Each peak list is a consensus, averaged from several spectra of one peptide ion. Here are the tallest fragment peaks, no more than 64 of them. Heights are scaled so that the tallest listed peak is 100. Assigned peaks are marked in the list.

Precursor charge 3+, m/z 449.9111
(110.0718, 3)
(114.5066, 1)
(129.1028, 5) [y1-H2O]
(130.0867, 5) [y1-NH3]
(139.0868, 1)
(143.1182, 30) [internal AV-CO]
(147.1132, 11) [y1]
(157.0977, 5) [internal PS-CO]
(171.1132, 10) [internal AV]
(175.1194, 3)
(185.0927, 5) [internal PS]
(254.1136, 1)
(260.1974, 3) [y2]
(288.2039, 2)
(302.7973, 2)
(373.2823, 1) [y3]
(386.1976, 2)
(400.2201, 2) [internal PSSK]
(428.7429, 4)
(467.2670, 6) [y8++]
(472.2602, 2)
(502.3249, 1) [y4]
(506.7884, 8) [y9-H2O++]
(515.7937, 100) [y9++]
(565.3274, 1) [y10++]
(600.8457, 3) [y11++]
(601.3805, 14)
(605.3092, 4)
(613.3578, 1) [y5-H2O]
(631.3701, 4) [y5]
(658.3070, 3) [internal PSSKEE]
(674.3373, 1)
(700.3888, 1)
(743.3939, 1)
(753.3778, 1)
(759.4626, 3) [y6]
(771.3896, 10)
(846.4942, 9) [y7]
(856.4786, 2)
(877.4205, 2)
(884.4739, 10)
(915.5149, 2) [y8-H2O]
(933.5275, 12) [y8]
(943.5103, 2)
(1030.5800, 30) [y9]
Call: M[Oxidation]AVPSSKEELIK, probability 0.99
Modified residues: oxidation on M1 | Calculated mass: 1346.7116 Da | Bonds covered: 11 of 11

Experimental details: In terms of species, the sample is from Escherichia coli. Tandem mass spectra were obtained by HCD.